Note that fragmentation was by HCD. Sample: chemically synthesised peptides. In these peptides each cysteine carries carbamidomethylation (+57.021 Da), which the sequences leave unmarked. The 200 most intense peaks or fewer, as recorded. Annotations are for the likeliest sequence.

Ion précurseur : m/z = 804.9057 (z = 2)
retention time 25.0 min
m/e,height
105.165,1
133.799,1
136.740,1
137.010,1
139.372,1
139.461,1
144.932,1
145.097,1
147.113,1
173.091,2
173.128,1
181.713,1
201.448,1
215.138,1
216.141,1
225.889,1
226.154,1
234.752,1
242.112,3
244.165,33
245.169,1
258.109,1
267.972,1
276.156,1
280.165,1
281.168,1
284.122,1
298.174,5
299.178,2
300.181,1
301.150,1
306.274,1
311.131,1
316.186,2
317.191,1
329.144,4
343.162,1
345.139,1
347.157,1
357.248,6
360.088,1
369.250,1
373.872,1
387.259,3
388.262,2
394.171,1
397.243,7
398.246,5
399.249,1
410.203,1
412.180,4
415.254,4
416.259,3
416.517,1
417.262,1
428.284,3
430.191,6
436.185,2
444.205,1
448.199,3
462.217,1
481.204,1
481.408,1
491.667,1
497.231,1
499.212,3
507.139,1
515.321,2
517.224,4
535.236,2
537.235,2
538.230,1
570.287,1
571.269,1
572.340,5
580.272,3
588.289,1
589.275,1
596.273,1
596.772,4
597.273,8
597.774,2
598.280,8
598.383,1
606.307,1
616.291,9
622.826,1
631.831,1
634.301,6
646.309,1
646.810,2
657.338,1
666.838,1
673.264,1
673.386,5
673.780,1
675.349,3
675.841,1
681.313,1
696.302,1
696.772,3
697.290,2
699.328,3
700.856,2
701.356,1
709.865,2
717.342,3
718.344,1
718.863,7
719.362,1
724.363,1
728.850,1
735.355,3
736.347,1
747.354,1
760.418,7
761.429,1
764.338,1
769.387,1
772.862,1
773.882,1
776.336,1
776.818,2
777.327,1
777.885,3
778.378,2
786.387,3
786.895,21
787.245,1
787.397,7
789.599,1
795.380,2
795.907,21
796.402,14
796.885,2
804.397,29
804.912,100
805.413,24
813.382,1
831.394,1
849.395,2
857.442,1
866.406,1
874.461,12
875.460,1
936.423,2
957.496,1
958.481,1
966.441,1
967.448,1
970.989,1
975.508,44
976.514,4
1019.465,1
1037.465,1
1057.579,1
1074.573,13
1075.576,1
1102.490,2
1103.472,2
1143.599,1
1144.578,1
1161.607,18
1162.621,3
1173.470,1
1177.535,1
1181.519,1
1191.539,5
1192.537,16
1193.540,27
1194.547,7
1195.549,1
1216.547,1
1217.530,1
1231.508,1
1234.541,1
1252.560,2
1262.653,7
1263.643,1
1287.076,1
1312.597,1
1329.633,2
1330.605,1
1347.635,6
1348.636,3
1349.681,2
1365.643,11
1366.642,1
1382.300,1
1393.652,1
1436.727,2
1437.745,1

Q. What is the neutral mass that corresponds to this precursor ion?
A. The calculation (m/z − 1.00728) × 2 returns 1607.797 Da.

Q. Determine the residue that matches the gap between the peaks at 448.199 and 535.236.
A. The distance between the peaks is 87.037, which fits the residue mass of serine (S), 87.032.

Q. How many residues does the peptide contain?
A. 17 residues in total.

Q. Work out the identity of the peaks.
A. y10 975.508, y2 244.165, parent-H2O++ 795.907, y12 1161.607, parent-H2O++ isotope 796.402, y11 1074.573, y9 874.461, b15 1365.643, b7-H2O 616.291, y15++ 718.863, y8 760.418, y13 1262.653, y3 357.248, b5-H2O 430.191, b15-H2O 1347.635, b7 634.301, y7 673.386, y6 572.340, y10 isotope 976.514, b6-H2O 517.224, b4-H2O 329.144, b8-H2O 717.342, b3-H2O 242.112, b5 448.199, y14++ 675.349, b8 735.355, b15-H2O isotope 1348.636, y4 428.284, y14 1349.681, y15-H2O++ 709.865, y15 1436.727, b14 1252.560, b2 173.091, b6 535.236, y5 515.321, b9 849.395, b10 936.423, y16++ 769.387, y10-NH3 958.481, y2-H2O 226.154, b14-H2O 1234.541, y11 isotope 1075.576, y13++ 631.831, y12-H2O 1143.599, y15++ isotope 719.362, b4 347.157, b11-H2O 1019.465, y10-H2O 957.496, y9 isotope 875.460, y1 147.113, b15 isotope 1366.642, y13-H2O++ 622.826, a7 606.307, y12-NH3 1144.578, b11 1037.465, a2 145.097, b13 1181.519, b8-H2O isotope 718.344, y2 isotope 245.169, y9-NH3 857.442, y14-NH3++ 666.838

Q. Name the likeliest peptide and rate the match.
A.
1) ATSSTSVTNSTGSALPK | 99%

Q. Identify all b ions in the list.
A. b2, b4, b5, b6, b7, b8, b9, b10, b11, b13, b14 and b15.

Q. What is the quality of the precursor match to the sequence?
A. The m/z should be 804.9074 in theory, so the error is -2.1 ppm.